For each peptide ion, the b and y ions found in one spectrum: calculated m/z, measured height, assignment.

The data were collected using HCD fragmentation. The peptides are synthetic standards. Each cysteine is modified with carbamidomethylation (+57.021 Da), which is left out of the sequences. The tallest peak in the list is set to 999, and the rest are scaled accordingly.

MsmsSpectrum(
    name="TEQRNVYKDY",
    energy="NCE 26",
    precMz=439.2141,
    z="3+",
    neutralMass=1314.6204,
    mz_array=[182.0812,231.0975,258.1323,294.6368,297.1081,315.1537,344.1711,364.6879,425.2031,479.2431,515.2573,543.2723,567.7805,588.2664,607.7936,629.3002,687.3348,728.3686,891.4319],
    intensity_array=[40,180,20,10,70,40,10,30,100,80,10,999,50,240,519,90,20,20,10],
    annotation=["y(1)","b(2)","b(4)(2+)","y(4)(2+)","y(2)","b(5)(2+)","y(5)(2+)","b(6)(2+)","y(3)","y(7)(2+)","b(4)","y(8)(2+)","b(9)(2+)","y(4)","y(9)(2+)","b(5)","y(5)","b(6)","b(7)"]
)

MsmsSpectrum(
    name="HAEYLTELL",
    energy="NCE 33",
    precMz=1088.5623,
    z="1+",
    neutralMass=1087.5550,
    mz_array=[209.1033,338.1459,501.2092,614.2933,715.3409,844.3835],
    intensity_array=[999,849,919,420,220,509],
    annotation=["b(2)","b(3)","b(4)","b(5)","b(6)","b(7)"]
)

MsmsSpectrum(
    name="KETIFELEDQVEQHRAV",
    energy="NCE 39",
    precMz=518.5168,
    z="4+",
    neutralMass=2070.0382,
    mz_array=[118.0863,189.1234,258.1448,345.2245,359.1925,361.1844,370.1959,419.7301,472.2766,482.2834,483.7594,541.2729,605.7942,610.3420,619.3450,662.3362,739.3846,748.3876,838.4530,966.5115,1081.5385],
    intensity_array=[440,60,539,400,160,120,100,160,619,719,80,360,260,679,360,220,999,340,539,140,180],
    annotation=["y(1)","y(2)","b(2)","y(3)","b(3)","y(9)(3+)","y(6)(2+)","y(7)(2+)","b(4)","y(4)","y(8)(2+)","y(9)(2+)","y(10)(2+)","y(5)","b(5)","y(11)(2+)","y(6)","b(6)","y(7)","y(8)","y(9)"]
)

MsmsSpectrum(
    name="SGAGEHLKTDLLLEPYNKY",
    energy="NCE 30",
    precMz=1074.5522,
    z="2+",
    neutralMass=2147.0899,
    mz_array=[273.1194,310.1761,402.1619,424.2191,539.2208,555.2829,587.2824,611.8250,652.3049,668.3670,684.3351,732.8883,780.3999,781.4147,813.3777,862.9464,873.9749,881.4476,919.9678,926.4618,967.0069,984.0153,996.4745,1002.5255,1039.5459,1109.5586,1152.6299,1222.6426,1267.6569,1335.7267,1368.7046,1464.7693,1496.7996,1609.8835,1724.8854,1746.9425,1838.9283],
    intensity_array=[10,200,20,190,250,30,50,40,380,30,999,80,150,70,120,40,110,50,70,90,40,150,150,30,50,140,80,240,30,300,90,749,90,50,50,20,30],
    annotation=["b(4)","y(2)","b(5)","y(3)","b(6)","b(11)(2+)","y(4)","b(12)(2+)","b(7)","b(13)(2+)","y(5)","b(14)(2+)","b(8)","b(15)(2+)","y(6)","b(16)(2+)","y(14)(2+)","b(9)","b(17)(2+)","y(7)","y(16)(2+)","b(18)(2+)","b(10)","y(17)(2+)","y(8)","b(11)","y(9)","b(12)","y(10)","b(13)","y(11)","b(14)","y(12)","y(13)","b(16)","y(14)","b(17)"]
)

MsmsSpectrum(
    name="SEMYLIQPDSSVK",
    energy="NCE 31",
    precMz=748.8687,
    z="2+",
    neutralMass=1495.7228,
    mz_array=[147.1128,217.0819,246.1812,333.2133,348.1224,420.2453,511.1857,535.2722,624.2698,632.3250,737.3538,760.3835,873.4677,986.5517,1149.6150,1280.6555],
    intensity_array=[160,739,40,50,589,170,220,40,180,999,50,340,729,480,260,50],
    annotation=["y(1)","b(2)","y(2)","y(3)","b(3)","y(4)","b(4)","y(5)","b(5)","y(6)","b(6)","y(7)","y(8)","y(9)","y(10)","y(11)"]
)

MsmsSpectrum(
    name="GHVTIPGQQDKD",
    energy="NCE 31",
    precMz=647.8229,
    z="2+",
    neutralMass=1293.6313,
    mz_array=[195.0876,262.1397,294.1561,395.2037,505.2253,508.2878,619.3122,690.3053,787.3581,790.4206,900.4421,1001.4898,1033.5061,1100.5582],
    intensity_array=[749,50,410,190,40,140,20,40,999,20,130,280,20,220],
    annotation=["b(2)","y(2)","b(3)","b(4)","y(4)","b(5)","y(11)(2+)","y(6)","y(7)","b(8)","y(8)","y(9)","b(10)","y(10)"]
)

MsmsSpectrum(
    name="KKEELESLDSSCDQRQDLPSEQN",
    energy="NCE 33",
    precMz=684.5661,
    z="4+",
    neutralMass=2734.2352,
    mz_array=[129.1022,133.0608,257.1972,258.1448,261.1194,379.2082,386.2398,390.1619,422.7242,477.1940,479.2662,515.2824,536.7797,574.2467,580.2957,623.8117,628.3665,645.3022,683.6445,703.8270,721.3392,757.4091,761.3405,844.4411,903.4203,957.5251,1024.9631,1072.5521,1081.5051,1159.5841],
    intensity_array=[480,999,60,10,160,30,40,20,40,20,50,30,220,180,50,50,90,20,280,20,30,140,40,110,50,50,500,110,350,20],
    annotation=["b(2)(2+)","y(1)","b(2)","b(4)(2+)","y(2)","b(6)(2+)","b(3)","y(3)","b(7)(2+)","y(4)","b(8)(2+)","b(4)","b(9)(2+)","y(5)","b(10)(2+)","b(11)(2+)","b(5)","b(16)(3+)","b(17)(3+)","b(12)(2+)","b(18)(3+)","b(6)","b(13)(2+)","b(7)","b(15)(2+)","b(8)","b(17)(2+)","b(9)","b(18)(2+)","b(10)"]
)

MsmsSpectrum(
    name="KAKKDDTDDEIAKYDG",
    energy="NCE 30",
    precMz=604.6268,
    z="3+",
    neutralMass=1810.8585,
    mz_array=[191.0663,200.1394,328.2343,333.6765,343.6952,354.1296,394.2191,451.7325,456.3293,482.2245,509.2460,553.2617,571.3562,573.7673,630.3093,665.8279,666.3457,686.3832,729.8754,742.8230,787.4308,795.3883,806.8705,811.4070,842.3890,868.9205,902.4578,910.4153,1017.4847,1025.4421,1126.4899,1146.5273,1259.6113,1330.6486],
    intensity_array=[211,365,77,38,211,250,77,500,38,307,480,999,38,865,423,403,730,134,154,58,58,192,154,115,307,77,77,192,58,77,38,211,77,115],
    annotation=["y(2)","b(2)","b(3)","y(6)(2+)","b(6)(2+)","y(3)","b(7)(2+)","b(8)(2+)","b(4)","y(4)","b(9)(2+)","y(5)","b(5)","b(10)(2+)","b(11)(2+)","b(12)(2+)","y(6)","b(6)","b(13)(2+)","y(13)(2+)","b(7)","y(7)","y(14)(2+)","b(14)(2+)","y(15)(2+)","b(15)(2+)","b(8)","y(8)","b(9)","y(9)","y(10)","b(10)","b(11)","b(12)"]
)

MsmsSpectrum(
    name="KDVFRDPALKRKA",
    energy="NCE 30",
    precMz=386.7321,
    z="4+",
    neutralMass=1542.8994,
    mz_array=[218.1499,251.6766,308.2187,343.7372,374.2510,381.2007,392.2636,401.2437,429.7271,434.2664,442.9262,465.2456,472.6088,502.3460,527.8276,601.3618,615.4301,663.8857,686.4672,783.5200],
    intensity_array=[20,20,60,60,90,80,999,10,10,60,10,20,210,230,10,140,210,10,110,20],
    annotation=["y(2)","y(4)(2+)","y(5)(2+)","y(6)(2+)","y(3)","b(6)(2+)","y(7)(2+)","y(10)(3+)","b(7)(2+)","y(11)(3+)","b(11)(3+)","b(8)(2+)","y(12)(3+)","y(4)","y(9)(2+)","y(10)(2+)","y(5)","b(11)(2+)","y(6)","y(7)"]
)

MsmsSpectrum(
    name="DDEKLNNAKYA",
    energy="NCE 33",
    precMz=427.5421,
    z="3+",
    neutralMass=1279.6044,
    mz_array=[226.6288,231.0612,253.1183,360.1038,381.2133,452.2504,461.2613,525.7825,566.2933,601.2828,680.3362,715.3257,793.4203,829.3687],
    intensity_array=[42,375,999,83,555,444,125,69,180,125,97,83,97,42],
    annotation=["y(4)(2+)","b(2)","y(2)","b(3)","y(3)","y(4)","y(8)(2+)","y(9)(2+)","y(5)","b(5)","y(6)","b(6)","y(7)","b(7)"]
)